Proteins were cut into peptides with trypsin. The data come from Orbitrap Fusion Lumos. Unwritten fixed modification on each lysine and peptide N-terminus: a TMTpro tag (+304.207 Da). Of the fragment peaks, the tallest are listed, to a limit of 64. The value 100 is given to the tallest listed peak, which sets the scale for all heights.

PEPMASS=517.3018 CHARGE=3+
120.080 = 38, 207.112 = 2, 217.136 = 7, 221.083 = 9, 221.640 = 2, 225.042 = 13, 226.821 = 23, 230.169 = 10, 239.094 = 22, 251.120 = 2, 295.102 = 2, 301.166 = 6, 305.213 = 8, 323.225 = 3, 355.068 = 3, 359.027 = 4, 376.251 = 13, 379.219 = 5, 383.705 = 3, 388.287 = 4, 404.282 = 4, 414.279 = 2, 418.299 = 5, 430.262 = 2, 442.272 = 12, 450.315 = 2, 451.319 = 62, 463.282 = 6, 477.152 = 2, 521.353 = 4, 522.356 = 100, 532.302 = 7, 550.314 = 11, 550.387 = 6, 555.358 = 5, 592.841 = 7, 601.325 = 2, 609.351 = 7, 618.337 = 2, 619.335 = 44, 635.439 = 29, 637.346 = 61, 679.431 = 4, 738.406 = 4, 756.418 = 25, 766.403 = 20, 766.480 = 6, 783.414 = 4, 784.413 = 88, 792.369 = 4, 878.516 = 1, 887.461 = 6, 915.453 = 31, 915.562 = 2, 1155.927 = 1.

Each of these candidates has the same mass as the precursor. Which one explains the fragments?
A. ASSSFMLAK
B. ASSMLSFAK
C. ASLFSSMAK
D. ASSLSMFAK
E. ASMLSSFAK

Option A. A count of matched b and y ions gives 10 for A, 5 for B, 4 for C, 5 for D and 4 for E.

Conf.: 99%
Peak assignments:
451.32 → y1
522.36 → y2
635.44 → y3
766.48 → y4
376.25 → b1
463.28 → b2
550.31 → b3
637.35 → b4
784.41 → b5
915.45 → b6
532.30 → b3-H2O
619.34 → b4-H2O
766.40 → b5-H2O
609.35 → a4
756.42 → a5
887.46 → a6
120.08 → F immonium
305.21 → cleaved tag